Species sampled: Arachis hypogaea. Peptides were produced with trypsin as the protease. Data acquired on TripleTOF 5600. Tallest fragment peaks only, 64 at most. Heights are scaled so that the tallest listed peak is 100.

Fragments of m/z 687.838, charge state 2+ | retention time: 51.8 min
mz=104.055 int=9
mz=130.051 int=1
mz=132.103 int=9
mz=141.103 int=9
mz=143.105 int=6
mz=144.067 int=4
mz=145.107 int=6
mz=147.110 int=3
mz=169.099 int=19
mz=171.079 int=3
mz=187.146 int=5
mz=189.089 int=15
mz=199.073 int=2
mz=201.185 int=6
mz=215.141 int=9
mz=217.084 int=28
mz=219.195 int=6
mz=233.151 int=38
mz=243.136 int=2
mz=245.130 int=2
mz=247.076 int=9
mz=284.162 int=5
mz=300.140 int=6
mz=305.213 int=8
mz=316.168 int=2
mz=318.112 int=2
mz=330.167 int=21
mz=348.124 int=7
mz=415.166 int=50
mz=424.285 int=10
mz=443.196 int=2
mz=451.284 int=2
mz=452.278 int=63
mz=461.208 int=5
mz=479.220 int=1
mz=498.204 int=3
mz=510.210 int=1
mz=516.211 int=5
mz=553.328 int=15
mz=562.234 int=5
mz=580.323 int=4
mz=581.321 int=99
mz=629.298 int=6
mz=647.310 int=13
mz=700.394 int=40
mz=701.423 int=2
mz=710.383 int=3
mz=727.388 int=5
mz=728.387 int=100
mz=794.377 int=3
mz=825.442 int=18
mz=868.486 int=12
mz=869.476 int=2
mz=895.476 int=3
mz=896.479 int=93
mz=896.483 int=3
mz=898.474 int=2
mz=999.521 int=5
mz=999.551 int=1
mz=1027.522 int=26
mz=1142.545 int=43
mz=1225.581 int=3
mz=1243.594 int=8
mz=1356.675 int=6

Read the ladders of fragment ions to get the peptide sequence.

For the precursor at m/z 687.838 in charge state 2+, the neutral mass is 1373.661 Da.

y series, read from the C-terminus, starting from water plus a proton (19.018):
y1 132.103: +113.085 = L/I
y2 233.151: +101.048 = T
y4 479.220: +246.069 = a gap that could be D + M
y6 647.310: +168.090 = a gap that could be A + P
y7 794.377: +147.067 = F
What is left from the last y ion to MH+: 580.29 = a gap that could be E + M(+15.99), after taking off the terminal +304.21

b-ion ladder, read starting at the N-terminus, from a single proton (1.007):
b1 452.278: +451.271 = F with the terminal +304.21
b2 581.321: +129.043 = E
b3 728.387: +147.066 = F
b4 825.442: +97.055 = P
b5 896.483: +71.041 = A
b6 1027.522: +131.039 = M
b7 1142.545: +115.023 = D
b8 1243.594: +101.049 = T
Step from the final b ion to the whole peptide (MH+ - H2O): 113.06 = L/I

Matched peptide: (itraq8)-FEFPAMDTL. Calculated mass: 1373.684 Da. The steps do not tell L from I, so the letters chosen there are not shown by the ladders.

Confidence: 99%
Interpreted peaks: y1 (132.103), y2 (233.151), y4 (479.220), y6 (647.310), y7 (794.377), b1 (452.278), b2 (581.321), b3 (728.387), b4 (825.442), b5 (896.483), b6 (1027.522), b7 (1142.545), b8 (1243.594), y2-H2O (215.141), y3-H2O (330.167), y4-H2O (461.208), y6-H2O (629.298), b3-H2O (710.383), b8-H2O (1225.581), a1 (424.285), a2 (553.328), a3 (700.394), a5 (868.486), a6 (999.521), PA-CO internal (141.103), PA internal (169.099), DT-H2O internal (199.073), DT internal (217.084), FP internal (245.130), MD internal (247.076), PAM internal (300.140), FPA internal (316.168), AMD internal (318.112), MDT internal (348.124), PAMD internal (415.166), PAMDT internal (516.211), immonium M (104.055), intact tag (305.213)